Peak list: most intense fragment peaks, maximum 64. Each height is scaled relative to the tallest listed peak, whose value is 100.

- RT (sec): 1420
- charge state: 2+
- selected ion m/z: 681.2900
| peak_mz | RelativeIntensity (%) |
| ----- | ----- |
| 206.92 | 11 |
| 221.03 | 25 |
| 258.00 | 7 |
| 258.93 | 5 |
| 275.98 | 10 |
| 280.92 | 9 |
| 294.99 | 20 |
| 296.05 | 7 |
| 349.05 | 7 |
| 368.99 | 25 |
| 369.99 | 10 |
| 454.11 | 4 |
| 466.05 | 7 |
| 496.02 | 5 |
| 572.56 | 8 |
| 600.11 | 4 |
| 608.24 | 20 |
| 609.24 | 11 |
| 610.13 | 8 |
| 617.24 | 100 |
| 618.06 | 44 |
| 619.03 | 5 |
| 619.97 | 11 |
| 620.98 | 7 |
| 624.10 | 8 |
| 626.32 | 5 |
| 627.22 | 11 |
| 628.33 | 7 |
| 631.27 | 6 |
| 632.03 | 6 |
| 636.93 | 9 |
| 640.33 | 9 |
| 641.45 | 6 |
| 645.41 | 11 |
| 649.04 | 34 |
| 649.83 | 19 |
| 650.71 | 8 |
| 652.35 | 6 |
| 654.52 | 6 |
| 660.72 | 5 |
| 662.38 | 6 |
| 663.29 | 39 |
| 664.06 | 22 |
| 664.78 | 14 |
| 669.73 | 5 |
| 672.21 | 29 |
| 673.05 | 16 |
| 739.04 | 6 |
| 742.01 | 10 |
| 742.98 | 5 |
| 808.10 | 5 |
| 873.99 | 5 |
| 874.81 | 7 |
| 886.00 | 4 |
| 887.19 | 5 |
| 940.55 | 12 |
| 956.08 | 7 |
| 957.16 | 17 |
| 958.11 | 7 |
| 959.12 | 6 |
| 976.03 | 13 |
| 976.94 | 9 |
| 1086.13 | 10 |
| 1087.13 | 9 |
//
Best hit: KM[Oxidation]EDDFC[Carbamidomethyl]ATTK
Chance of being right: 0.95
Runners-up: none close
PTMs: oxidation on M2 and carbamidomethylation on C7 | Monoisotopic mass: 1360.5639 Da | Bond coverage: 4 of 10 | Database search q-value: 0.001 | Precursor neutral mass: 1360.565 Da
Ion assignments: y3+ +TTK = 349.05, y8+ = 957.16, y9+ +E = 1086.13, y10++ +M[Oxidation] = 617.24, b2+ +KM[Oxidation] = 275.98, b2-H2O+ = 258.00, b10++ or y10-H2O++ = 608.24, parent-H2O++ = 672.21, y8+ isotope = 958.11

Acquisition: The protease used was trypsin. Method used for fragmentation: CID. Fragments were measured at unit resolution, so match them within 0.5 m/z.